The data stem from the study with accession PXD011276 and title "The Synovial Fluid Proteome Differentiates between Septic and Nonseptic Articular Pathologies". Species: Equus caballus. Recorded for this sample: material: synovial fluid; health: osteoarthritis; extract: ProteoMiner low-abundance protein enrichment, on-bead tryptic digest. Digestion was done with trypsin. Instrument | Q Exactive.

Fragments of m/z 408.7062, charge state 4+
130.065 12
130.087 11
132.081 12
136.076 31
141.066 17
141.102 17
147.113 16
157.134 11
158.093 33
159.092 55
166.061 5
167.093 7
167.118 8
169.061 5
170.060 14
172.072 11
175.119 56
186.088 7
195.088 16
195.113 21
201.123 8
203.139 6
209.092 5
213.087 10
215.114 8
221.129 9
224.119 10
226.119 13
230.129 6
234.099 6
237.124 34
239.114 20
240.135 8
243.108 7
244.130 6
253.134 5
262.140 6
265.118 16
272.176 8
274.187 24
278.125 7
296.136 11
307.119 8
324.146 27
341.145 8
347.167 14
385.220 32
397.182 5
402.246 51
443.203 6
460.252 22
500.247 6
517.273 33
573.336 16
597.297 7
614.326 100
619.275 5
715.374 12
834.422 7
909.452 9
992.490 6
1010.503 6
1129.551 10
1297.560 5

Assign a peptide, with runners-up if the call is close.
NALWHTGHTPDQVR (99%)

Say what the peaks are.
158.093 (a(2)+) | 159.092 (imm. W) | 167.093 (internal GH-CO) | 169.061 (b(2)-NH3+) | 175.119 (y(1)+) | 186.088 (b(2)+) | 195.088 (internal GH) | 213.087 (internal PD) | 239.114 (internal HT) | 274.187 (y(2)+) | 278.125 (internal HTG-H2O) | 296.136 (internal HTG) | 324.146 (internal WH) | 341.145 (internal PDQ) | 385.220 (y(3)-NH3+) | 397.182 (internal TGHT) | 402.246 (y(3)+) | 500.247 (y(4)-NH3+) | 517.273 (y(4)+) | 597.297 (y(5)-NH3+) | 614.326 (y(5)+) | 715.374 (y(6)+) | 834.422 (y(7)-H2O+) | 909.452 (y(8)+) | 992.490 (y(9)-H2O+) | 1010.503 (y(9)+) | 1129.551 (y(10)-H2O+)
Another precursor seems to contribute: GGGALLGDR (2+, m/z 408.22): 172.072 (b(3)+) | 243.108 (b(4)+) | 347.167 (y(3)+) | 460.252 (y(4)+) | 573.336 (y(5)+)